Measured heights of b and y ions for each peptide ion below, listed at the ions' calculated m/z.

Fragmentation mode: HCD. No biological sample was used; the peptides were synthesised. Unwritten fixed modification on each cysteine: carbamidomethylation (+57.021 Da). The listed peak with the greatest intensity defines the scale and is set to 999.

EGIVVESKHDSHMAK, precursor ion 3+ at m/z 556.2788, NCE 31
mz:147.113 ab:140 y1
mz:187.071 ab:150 b2
mz:218.150 ab:80 y2
mz:287.144 ab:10 y5^2
mz:300.155 ab:90 b3
mz:349.190 ab:70 y3
mz:399.224 ab:10 b4
mz:413.187 ab:60 y7^2
mz:477.235 ab:30 y8^2
mz:486.249 ab:30 y4
mz:520.751 ab:240 y9^2
mz:573.281 ab:100 y5
mz:585.272 ab:420 y10^2
mz:634.806 ab:999 y11^2
mz:684.340 ab:559 y12^2
mz:688.308 ab:80 y6
mz:740.882 ab:50 y13^2
mz:769.393 ab:70 y14^2
mz:825.367 ab:150 y7
mz:1040.494 ab:30 y9
mz:1169.537 ab:20 y10

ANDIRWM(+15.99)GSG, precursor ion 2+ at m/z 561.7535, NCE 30
mz:163.071 ab:330 y2
mz:186.087 ab:659 b2
mz:220.093 ab:210 y3
mz:301.114 ab:799 b3
mz:367.128 ab:110 y4
mz:378.693 ab:50 b6^2
mz:411.700 ab:90 y7^2
mz:414.198 ab:70 b4
mz:452.211 ab:130 b7^2
mz:480.721 ab:100 b8^2
mz:524.237 ab:80 b9^2
mz:526.235 ab:70 y9^2
mz:570.299 ab:370 b5
mz:709.309 ab:749 y6
mz:756.379 ab:200 b6
mz:822.393 ab:509 y7
mz:903.414 ab:450 b7
mz:937.420 ab:999 y8
mz:960.436 ab:240 b8
mz:1051.463 ab:120 y9

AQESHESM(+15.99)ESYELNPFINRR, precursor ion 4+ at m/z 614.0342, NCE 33
mz:175.119 ab:140 y1
mz:200.103 ab:390 b2
mz:329.146 ab:20 b3
mz:385.159 ab:20 b7^2
mz:401.738 ab:270 y6^2
mz:441.239 ab:20 y10^3
mz:445.263 ab:20 y3
mz:458.677 ab:20 b8^2
mz:458.759 ab:160 y7^2
mz:515.301 ab:599 y8^2
mz:523.198 ab:20 b9^2
mz:553.237 ab:10 b5
mz:579.823 ab:609 y9^2
mz:661.354 ab:999 y10^2
mz:679.986 ab:210 y16^3
mz:682.279 ab:70 b6
mz:704.870 ab:899 y11^2
mz:708.997 ab:120 y17^3
mz:752.011 ab:160 y18^3
mz:769.392 ab:519 y12^2
mz:802.468 ab:120 y6
mz:842.909 ab:100 y13^2
mz:886.425 ab:260 y14^2
mz:916.346 ab:50 b8
mz:916.511 ab:20 y7
mz:950.947 ab:240 y15^2
mz:1045.389 ab:20 b9